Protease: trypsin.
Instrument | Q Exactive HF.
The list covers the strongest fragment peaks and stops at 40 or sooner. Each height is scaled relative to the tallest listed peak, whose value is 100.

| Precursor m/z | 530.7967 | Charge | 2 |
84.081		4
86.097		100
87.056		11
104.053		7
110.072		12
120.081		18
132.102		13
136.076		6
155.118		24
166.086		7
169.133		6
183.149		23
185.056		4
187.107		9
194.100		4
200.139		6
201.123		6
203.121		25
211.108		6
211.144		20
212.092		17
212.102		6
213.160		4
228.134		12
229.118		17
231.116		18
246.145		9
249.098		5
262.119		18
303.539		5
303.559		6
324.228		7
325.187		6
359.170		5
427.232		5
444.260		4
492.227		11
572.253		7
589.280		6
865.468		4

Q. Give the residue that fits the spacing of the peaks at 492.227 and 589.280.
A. The gap is 97.053, which matches proline (P), residue mass 97.053.

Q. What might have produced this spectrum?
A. VMFNPIINL, probability 98%

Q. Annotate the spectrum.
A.
| m/z | ion |
|---|---|
| 86.097 | Imm-L/I |
| 203.121 | a(2) |
| 183.149 | internal PI-CO |
| 211.144 | internal PI |
| 262.119 | internal FN |
| 120.081 | Imm-F |
| 231.116 | b(2) |
| 229.118 | y(2)-NH3 |
| 132.102 | y(1) |
| 228.134 | y(2)-H2O |
| 87.056 | Imm-N |
| 492.227 | b(4) |
| 246.145 | y(2) |
| 572.253 | b(5)-NH3 |
| 104.053 | Imm-M |
| 324.228 | internal PII |
| 325.187 | internal NPI |
| 212.102 | internal NP |
| 589.280 | b(5) |
| 359.170 | internal FNP |

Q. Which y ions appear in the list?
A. y1 and y2.

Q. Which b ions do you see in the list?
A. b2, b4 and b5.

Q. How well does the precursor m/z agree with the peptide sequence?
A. By calculation the m/z is 530.7966, which means an error of +0.1 ppm.